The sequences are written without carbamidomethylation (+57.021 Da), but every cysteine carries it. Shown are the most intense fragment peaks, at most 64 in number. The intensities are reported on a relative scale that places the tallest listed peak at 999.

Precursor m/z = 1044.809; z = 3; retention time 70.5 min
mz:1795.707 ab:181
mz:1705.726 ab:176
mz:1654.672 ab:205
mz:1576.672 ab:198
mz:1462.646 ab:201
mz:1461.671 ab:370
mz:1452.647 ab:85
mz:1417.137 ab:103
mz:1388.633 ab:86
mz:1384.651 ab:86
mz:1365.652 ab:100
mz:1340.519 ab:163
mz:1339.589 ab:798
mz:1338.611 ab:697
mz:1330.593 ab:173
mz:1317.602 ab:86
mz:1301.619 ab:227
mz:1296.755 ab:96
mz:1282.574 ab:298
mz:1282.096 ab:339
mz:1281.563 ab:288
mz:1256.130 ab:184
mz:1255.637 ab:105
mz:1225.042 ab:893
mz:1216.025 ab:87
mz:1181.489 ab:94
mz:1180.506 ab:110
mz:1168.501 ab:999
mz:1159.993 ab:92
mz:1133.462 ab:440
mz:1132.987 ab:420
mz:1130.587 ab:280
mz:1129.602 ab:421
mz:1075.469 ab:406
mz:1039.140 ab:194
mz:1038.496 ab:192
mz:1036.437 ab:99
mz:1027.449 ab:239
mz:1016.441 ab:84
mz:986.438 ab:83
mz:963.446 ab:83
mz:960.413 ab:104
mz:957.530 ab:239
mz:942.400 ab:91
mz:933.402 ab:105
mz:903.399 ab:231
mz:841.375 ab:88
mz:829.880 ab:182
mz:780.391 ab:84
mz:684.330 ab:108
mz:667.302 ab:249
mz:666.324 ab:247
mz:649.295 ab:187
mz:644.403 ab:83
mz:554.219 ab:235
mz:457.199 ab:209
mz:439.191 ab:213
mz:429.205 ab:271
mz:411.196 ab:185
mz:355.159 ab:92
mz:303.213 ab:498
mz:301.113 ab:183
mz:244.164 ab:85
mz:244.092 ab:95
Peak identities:
* 303.213 = y2
* 644.403 = y5
* 957.530 = y8
* 1129.602 = y10
* 1301.619 = y12
* 1461.671 = y13
* 1576.672 = y14
* 1705.726 = y15
* 960.413 = y17++
* 1075.469 = y19++
* 1132.987 = y20++
* 1168.501 = y21++
* 1225.042 = y22++
* 1281.563 = y23++
* 1338.611 = y24++
* 301.113 = b4
* 457.199 = b6
* 684.330 = b8
* 1016.441 = y18-NH3++
* 1159.993 = y21-NH3++
* 1216.025 = y22-H2O++
* 439.191 = b6-H2O
* 554.219 = b7-NH3
* 666.324 = b8-H2O
* 667.302 = b8-NH3
* 780.391 = b9-NH3
* 429.205 = a6
* 1039.140 = prec-NH3+++
* 244.092 = internal GGE
Ranked matches:
#1 GGGEGVNLLADTEDVEDCGDGDNAQLLDRK 99%
Modifications: only the fixed ones; Bonds covered: 16 of 29; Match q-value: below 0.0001; Precursor neutral mass: 3131.405 Da; Stretches of unproven order: G1-E4, G5-V6, T12-E13, D14-V15, G19-D20, G21-D22, N23-Q25, L26-D28, R29-K30

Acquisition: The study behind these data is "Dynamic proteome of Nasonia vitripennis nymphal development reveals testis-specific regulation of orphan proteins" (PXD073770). Organism(s): Nasonia vitripennis. The protein sample was treated with trypsin for digestion. Mass spectrometer used: Q Exactive HF.